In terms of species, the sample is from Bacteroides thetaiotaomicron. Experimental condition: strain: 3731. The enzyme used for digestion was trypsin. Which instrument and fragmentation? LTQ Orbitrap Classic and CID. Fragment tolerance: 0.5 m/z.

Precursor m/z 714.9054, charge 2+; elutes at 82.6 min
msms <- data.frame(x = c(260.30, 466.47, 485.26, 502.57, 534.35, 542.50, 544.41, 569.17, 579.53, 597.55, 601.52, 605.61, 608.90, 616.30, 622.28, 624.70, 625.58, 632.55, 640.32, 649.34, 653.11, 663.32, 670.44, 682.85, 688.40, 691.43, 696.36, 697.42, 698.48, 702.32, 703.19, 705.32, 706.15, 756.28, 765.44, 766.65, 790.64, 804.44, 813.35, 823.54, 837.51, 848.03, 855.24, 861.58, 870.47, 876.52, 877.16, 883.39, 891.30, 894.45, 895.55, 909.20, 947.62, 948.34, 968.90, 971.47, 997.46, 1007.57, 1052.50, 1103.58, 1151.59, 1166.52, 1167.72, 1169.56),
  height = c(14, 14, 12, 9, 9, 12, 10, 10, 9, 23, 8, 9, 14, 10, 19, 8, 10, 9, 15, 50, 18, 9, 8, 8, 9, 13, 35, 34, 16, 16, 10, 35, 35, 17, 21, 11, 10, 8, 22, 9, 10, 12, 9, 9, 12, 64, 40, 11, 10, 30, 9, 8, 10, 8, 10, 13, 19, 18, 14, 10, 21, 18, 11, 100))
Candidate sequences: {"SAAAAIEAAGGTVVKL": "probable, 90%"}
Molecular formula: C62H109N17O21
Calculated monoisotopic mass: 1427.7984 Da
Error: -1.5 ppm
Explained intensity: 26%
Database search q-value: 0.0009
Source protein: Large ribosomal subunit protein uL15 (rplO, Q8A495)
Species: Bacteroides thetaiotaomicron
Measured neutral mass: 1427.796 Da
Residues whose order the peaks leave open: S1-I6, E7-A9
Matched peaks:
y(2) 260.30
y(6) 616.30
b(6) 485.26
b(9) 756.28
b(10) 813.35
b(11) 870.47
b(12) 971.47
b(14) 1169.56
b(15) 2+ 649.34
b(13)-H2O 1052.50
b(14)-H2O 1151.59